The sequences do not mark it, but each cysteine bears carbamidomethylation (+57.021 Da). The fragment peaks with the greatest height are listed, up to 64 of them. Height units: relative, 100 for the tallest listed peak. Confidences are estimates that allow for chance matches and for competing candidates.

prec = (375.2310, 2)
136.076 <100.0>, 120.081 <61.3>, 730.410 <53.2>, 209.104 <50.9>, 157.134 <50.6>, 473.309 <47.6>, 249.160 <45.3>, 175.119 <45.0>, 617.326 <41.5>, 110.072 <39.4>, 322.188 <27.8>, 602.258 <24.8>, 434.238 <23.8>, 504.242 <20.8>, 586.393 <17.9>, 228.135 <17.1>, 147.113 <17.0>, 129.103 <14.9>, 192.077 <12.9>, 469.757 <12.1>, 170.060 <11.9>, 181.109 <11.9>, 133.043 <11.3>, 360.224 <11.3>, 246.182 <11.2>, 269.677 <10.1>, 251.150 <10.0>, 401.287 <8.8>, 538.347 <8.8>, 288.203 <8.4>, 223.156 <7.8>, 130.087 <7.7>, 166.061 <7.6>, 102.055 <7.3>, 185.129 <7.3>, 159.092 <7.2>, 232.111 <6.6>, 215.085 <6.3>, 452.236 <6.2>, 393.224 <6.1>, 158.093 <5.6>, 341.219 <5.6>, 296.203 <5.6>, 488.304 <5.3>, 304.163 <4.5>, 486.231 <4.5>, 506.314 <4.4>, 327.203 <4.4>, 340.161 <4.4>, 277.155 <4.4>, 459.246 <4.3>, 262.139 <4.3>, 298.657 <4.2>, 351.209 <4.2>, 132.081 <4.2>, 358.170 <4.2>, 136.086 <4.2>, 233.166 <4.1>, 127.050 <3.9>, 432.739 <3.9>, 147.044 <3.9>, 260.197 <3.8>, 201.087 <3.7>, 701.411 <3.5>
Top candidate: ATAVFIK, medium
Precursor neutral mass: 748.447 Da
Fragment matches: Imm-F = 120.081 | y1 = 147.113 | y1-H2O = 129.103 | y1-NH3 = 130.087 | y2 = 260.197
Another precursor seems to contribute: ALAHLLEAER, 3+, precursor 374.88. Ions: y1 = 175.119 | b2 = 185.129 | y2 = 304.163 | b4 = 393.224 | y4 = 504.242 | y5 = 617.326 | y6 = 730.410

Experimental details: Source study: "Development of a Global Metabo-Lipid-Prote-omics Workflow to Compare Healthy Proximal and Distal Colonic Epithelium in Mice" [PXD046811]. The sample was prepared from Mus musculus. Peptides were produced with trypsin as the protease. The peptide ions were fragmented by HCD; the mass spectrometer was Q Exactive HF-X.